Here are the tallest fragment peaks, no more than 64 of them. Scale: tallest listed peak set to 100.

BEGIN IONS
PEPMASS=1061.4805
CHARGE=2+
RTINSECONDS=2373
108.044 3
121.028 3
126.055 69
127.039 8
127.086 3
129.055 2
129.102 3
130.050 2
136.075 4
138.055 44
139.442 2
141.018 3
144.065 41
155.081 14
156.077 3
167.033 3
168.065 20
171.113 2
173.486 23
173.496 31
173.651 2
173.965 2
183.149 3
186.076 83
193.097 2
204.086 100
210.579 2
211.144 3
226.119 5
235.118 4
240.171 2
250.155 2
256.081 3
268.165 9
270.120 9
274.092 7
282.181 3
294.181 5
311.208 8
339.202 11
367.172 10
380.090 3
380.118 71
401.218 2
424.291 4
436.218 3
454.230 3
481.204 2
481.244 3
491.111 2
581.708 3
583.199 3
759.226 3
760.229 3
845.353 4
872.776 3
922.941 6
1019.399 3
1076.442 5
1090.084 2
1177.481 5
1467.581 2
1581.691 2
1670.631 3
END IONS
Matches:
1) GPLAIDAGSYTGSSGGYNSPHN - 90%
PTMs: none
Formula: C90H132N26O34
Theoretical neutral mass: 2120.9399 Da
Precursor mass error: +3.1 ppm
Matched intensity: 13%
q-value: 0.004
Termini: one end was not made by the enzyme
Assigned peaks: 127.086 = a2; 136.075 = Y immonium; 155.081 = b2; 240.171 = a3; 250.155 = b3-H2O; 268.165 = b3; 270.120 = y2; 311.208 = a4; 339.202 = b4; 367.172 = y3; 845.353 = y8; 1076.442 = y11; 1177.481 = y12; 1467.581 = y15-NH3

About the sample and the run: The peptides result from digestion with trypsin. Measured on Orbitrap Fusion (HCD).